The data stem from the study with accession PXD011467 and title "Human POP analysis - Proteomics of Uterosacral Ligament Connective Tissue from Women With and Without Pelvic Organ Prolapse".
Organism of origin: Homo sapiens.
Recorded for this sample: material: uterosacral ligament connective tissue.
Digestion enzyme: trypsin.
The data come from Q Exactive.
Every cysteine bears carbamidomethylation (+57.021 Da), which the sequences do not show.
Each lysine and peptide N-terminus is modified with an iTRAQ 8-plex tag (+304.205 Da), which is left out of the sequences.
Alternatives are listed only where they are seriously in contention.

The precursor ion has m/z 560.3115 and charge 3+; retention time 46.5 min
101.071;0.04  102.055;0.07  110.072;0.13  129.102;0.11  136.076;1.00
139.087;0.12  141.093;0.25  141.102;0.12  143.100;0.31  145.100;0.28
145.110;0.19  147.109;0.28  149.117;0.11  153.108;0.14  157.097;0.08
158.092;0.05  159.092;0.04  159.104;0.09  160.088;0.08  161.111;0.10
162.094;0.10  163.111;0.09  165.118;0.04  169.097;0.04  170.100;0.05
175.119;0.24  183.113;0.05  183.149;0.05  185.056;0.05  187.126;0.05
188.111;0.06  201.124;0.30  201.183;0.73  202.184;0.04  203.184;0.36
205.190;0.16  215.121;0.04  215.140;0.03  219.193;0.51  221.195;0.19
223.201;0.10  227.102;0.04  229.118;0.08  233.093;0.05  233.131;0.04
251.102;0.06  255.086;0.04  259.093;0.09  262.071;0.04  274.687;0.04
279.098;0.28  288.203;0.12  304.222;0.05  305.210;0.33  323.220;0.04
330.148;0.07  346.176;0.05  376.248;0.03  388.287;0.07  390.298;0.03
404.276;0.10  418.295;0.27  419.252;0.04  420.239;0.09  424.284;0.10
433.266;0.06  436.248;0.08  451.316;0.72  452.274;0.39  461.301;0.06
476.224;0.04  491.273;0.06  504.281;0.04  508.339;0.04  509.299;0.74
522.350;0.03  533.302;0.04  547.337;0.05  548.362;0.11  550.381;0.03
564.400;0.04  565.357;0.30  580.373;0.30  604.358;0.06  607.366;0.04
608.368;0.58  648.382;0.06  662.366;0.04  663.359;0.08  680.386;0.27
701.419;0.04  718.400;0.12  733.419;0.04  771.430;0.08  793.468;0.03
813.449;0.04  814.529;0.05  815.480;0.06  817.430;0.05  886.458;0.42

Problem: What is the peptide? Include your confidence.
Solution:
* FGVYDIDNK, secure

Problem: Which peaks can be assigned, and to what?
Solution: 136.076 is imm Y, 305.210 is cleaved tag, 424.284 is a1, 451.316 is y1, 452.274 is b1, 509.299 is b2, 565.357 is y2, 580.373 is a3, 608.368 is b3, 663.359 is y3-17, 680.386 is y3, 771.430 is b4, 793.468 is y4, 886.458 is b5

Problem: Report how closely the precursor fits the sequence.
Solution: Error in ppm: -3.6 (calculated m/z 560.3135).

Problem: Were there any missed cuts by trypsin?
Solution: No missed cleavages.

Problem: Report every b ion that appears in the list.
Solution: b1, b2, b3, b4 and b5.

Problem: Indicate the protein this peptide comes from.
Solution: Copine-3 (CPNE3, O75131), residues 77 to 85.